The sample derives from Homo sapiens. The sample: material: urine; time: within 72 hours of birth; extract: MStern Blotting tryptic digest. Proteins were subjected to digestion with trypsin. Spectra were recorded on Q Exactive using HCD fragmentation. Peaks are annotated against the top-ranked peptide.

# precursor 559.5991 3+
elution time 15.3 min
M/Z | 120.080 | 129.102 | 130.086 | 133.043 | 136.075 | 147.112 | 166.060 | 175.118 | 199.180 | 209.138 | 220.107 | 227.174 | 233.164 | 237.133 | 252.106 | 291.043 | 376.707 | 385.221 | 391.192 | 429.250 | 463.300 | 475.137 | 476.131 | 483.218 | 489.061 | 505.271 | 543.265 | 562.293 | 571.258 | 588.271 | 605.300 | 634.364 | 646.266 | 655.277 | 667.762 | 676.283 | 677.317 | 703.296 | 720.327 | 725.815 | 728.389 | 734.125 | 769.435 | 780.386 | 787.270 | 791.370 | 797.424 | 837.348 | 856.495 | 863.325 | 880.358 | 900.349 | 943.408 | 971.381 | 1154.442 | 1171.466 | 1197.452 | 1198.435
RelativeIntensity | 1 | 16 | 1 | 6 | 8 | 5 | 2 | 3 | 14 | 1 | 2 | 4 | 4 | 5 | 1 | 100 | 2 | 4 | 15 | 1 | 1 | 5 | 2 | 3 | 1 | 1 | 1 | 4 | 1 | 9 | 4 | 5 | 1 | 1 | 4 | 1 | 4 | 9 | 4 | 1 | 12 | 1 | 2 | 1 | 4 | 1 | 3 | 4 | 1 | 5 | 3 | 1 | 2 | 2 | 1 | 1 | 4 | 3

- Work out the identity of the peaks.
  m/z 133.04: immonium C(cam)
m/z 136.08: immonium Y
m/z 175.12: y1
m/z 199.18: a2
m/z 227.17: b2
m/z 391.19: y3
m/z 463.30: b4
m/z 588.27: y5-NH3
m/z 605.30: y5
m/z 634.36: b6
m/z 667.76: y11-NH3^2
m/z 676.28: y11^2
m/z 703.30: y6-NH3
m/z 720.33: y6
m/z 725.82: y12^2
m/z 769.44: a7
m/z 797.42: b7
m/z 863.33: y7-NH3
m/z 880.36: y7
m/z 1197.45: y10-NH3

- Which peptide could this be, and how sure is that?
  LIVHNGYC[+57.0215]DGR[+0.9840]SER
Conf.: 0.90
Lower-ranked matches: none

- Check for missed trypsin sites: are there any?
  No missed sites.

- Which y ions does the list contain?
  y1, y3, y5, y6, y7, y11 and y12.